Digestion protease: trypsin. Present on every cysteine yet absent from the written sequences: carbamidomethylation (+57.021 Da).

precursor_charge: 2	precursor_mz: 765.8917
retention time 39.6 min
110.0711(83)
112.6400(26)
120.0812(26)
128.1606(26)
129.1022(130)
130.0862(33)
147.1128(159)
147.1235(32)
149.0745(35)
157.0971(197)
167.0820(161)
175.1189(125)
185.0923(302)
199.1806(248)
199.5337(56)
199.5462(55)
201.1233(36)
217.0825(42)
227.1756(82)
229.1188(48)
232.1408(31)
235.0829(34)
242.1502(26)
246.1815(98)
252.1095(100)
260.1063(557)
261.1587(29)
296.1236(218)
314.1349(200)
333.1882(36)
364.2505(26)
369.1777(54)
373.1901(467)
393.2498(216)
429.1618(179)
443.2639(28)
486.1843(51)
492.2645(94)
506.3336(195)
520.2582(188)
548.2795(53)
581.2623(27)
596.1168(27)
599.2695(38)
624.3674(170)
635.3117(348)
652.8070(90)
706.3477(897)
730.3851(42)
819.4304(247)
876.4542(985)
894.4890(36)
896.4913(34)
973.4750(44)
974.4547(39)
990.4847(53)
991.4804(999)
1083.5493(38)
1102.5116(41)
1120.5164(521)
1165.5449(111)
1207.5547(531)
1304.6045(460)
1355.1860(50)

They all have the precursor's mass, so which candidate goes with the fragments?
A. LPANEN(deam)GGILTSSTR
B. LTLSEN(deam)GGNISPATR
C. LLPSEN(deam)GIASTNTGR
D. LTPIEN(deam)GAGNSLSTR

Answer: C, LLPSEN(deam)GIASTNTGR. Matching the b and y ions to the spectrum gives 1 for A, 1 for B, 14 for C and 1 for D.

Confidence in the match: firm
Identified fragments: internal PS-CO 157.0971, internal PS-H2O 167.0820, y1 175.1189, internal PS 185.0923, a2 199.1806, internal SE 217.0825, b2 227.1756, y2 232.1408, internal GIA 242.1502, internal PSE-H2O 296.1236, internal PSE 314.1349, y3 333.1882, b4-H2O 393.2498, internal PSEN(deam) 429.1618, internal PSEN(deam)G 486.1843, y5 548.2795, internal PSEN(deam)GI 599.2695, y6 635.3117, y13²⁺ 652.8070, y7 706.3477, y8 819.4304, y9 876.4542, y10-H2O 973.4750, y10-NH3 974.4547, y10 991.4804, y11-H2O 1102.5116, y11 1120.5164, y12 1207.5547, y13 1304.6045